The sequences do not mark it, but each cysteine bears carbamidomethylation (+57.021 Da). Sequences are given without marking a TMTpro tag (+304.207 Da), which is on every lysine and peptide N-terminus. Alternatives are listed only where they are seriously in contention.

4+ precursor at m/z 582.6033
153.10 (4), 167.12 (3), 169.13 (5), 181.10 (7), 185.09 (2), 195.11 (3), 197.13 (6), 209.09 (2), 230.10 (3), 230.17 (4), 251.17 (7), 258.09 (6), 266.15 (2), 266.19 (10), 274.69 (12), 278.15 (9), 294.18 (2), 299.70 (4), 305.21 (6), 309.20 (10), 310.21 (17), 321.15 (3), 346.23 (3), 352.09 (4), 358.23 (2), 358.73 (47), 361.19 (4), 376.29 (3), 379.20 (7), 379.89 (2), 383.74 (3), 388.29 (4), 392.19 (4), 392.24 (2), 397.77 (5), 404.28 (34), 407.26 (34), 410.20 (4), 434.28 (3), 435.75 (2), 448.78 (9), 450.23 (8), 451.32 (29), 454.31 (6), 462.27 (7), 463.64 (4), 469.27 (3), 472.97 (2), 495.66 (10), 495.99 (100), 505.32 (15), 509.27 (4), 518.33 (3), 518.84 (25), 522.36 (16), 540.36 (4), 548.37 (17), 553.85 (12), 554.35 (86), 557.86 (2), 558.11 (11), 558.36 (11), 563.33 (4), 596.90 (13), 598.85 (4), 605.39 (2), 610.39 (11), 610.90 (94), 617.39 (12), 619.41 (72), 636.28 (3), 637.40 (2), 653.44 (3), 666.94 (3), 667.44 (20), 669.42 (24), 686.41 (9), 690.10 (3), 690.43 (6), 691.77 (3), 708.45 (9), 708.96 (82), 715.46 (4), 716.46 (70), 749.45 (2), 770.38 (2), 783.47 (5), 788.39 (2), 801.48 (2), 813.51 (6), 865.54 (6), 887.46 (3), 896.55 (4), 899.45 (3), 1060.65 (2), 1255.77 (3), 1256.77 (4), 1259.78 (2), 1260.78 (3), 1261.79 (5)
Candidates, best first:
  GKLEAIIT(+79.97)PPPAK: 0.99
Modifications: phosphorylation on T8 | Error: -0.3 ppm | Bonds covered: 11 of 12 | Protein: Core histone macro-H2A.1 (MACROH2A1, O75367)
Explained peaks: 610.90 -> b(6)++, 554.35 -> b(5)++, 708.96 -> b(8)-H3PO4++, 619.41 -> y(3), 716.46 -> y(4), 358.73 -> y(4)++, 407.26 -> y(5)++, 451.32 -> y(1), 518.84 -> b(4)++, 667.44 -> b(7)++, 310.21 -> y(3)++, 522.36 -> y(2), 558.11 -> precursor-H3PO4++++, 558.36 -> precursor-H3PO4++++ 13C, 448.78 -> y(6)-H3PO4++, 813.51 -> y(5), 454.31 -> b(3)++, 305.21 -> tag ion, 397.77 -> b(2)++, 896.55 -> y(6)-H3PO4, 195.11 -> int(PP), 167.12 -> int(PP-CO), 266.15 -> int(PPA)

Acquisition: Sample: Homo sapiens. Protease: trypsin. The instrument was Orbitrap Fusion Lumos, and the fragmentation method was HCD.